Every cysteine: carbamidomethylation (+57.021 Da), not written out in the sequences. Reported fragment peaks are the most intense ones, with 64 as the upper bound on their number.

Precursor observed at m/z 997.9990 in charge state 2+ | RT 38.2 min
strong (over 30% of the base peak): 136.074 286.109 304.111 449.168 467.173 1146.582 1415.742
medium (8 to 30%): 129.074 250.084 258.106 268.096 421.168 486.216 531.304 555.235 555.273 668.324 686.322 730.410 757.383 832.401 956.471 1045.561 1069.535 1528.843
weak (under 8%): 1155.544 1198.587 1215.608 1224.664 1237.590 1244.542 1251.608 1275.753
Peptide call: (+42.01)-SSSYLPATTDSIAQALEAK
Posterior probability: 90%
Alternative assignments: n/a
Chemical formula: C86H139N21O33
Precursor mass error: -0.5 ppm
Backbone bonds with an ion: 7 of 18
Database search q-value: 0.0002
Neutral mass: 1993.983 Da
Order not shown by the fragments: S1-S3, P6-T8, D10-I12, A13-Q14, A15-K19
What each peak is: y5 = 531.304; y7 = 730.410; y10 = 1045.561; y11 = 1146.582; y14 = 1415.742; y15 = 1528.843; b3 = 304.111; b4 = 467.173; b4-18 = 449.168; int PATTD = 486.216; imm. Y = 136.074

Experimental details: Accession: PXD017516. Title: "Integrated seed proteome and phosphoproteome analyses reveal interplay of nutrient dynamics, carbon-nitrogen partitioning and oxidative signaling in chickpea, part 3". Sample species: Cicer arietinum. Sample conditions: material: seed; extract: TiO2 phosphopeptide enrichment. Proteins were subjected to digestion with trypsin. The instrument in this experiment was TripleTOF 6600.